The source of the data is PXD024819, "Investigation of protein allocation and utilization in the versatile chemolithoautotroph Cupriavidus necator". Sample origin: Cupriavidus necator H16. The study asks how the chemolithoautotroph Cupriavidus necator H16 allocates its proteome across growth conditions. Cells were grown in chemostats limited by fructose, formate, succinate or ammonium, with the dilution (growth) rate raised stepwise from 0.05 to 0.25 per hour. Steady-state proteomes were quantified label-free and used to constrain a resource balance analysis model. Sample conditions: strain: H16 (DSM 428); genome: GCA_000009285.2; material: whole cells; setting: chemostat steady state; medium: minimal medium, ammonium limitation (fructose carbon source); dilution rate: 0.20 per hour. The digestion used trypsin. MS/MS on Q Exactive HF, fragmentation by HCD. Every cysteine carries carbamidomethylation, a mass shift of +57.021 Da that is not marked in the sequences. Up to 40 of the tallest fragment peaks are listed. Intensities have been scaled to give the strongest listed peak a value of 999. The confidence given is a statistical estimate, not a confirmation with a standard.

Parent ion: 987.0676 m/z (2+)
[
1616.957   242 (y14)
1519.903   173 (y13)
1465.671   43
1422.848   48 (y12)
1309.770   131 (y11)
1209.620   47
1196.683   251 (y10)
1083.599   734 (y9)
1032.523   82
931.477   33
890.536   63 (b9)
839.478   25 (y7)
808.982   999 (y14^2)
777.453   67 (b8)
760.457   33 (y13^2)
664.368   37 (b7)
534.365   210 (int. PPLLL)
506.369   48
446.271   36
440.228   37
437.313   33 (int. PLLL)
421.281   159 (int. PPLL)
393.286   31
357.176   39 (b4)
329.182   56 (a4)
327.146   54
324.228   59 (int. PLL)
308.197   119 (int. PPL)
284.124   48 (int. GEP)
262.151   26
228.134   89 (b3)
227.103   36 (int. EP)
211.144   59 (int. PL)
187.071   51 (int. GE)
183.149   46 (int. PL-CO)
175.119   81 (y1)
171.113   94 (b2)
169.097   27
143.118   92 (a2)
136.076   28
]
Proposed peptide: AVGEPPLLLPFSVFFAIR - very high, 99%
Formula: C98H149N21O22